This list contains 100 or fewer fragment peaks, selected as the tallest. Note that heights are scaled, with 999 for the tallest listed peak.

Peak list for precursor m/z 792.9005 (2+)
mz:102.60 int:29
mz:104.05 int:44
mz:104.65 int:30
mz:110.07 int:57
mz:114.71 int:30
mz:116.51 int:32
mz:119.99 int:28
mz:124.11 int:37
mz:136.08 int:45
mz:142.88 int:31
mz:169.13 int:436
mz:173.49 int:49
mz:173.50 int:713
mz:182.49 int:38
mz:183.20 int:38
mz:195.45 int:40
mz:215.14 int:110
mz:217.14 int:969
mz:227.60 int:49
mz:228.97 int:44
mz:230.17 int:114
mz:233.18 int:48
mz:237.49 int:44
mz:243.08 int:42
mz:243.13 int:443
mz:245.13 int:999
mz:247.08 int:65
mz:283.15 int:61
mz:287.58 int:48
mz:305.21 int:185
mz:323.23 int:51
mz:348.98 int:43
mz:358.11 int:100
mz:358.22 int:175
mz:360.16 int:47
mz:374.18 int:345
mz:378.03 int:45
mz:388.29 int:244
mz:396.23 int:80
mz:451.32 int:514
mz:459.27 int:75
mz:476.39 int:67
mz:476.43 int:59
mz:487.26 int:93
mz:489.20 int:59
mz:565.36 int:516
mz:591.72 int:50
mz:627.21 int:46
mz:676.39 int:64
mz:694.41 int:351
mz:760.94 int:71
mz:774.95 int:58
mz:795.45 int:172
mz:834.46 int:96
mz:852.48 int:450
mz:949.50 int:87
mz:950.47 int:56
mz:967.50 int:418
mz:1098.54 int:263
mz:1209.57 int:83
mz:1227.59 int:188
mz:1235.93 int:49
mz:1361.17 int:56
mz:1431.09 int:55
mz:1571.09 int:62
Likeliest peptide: LMIEMDGTENK[TMTpro]
Conf.: 99%
Not ruled out: none
Explained intensity: 68% | Bond coverage: 9 of 10 | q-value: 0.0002 | Measured neutral mass: 1583.786 Da | Order taken from the database: L1-M2
Fragment matches: 104.05 -> immonium M, 215.14 -> internal IE-CO, 217.14 -> a2, 243.13 -> internal IE, 245.13 -> b2, 247.08 -> internal MD, 305.21 -> intact tag, 358.22 -> b3, 374.18 -> internal MIE, 451.32 -> y1, 459.27 -> a4, 487.26 -> b4, 489.20 -> internal IEMD, 565.36 -> y2, 676.39 -> y3-H2O, 694.41 -> y3, 795.45 -> y4, 834.46 -> y5-H2O, 852.48 -> y5, 949.50 -> y6-H2O, 950.47 -> y6-NH3, 967.50 -> y6, 1098.54 -> y7, 1209.57 -> y8-H2O, 1227.59 -> y8

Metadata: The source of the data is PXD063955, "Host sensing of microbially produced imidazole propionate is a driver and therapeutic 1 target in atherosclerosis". This sample is of Mus musculus origin. Protein digestion was performed with trypsin. Tandem mass spectra were obtained on Orbitrap Fusion by means of HCD fragmentation.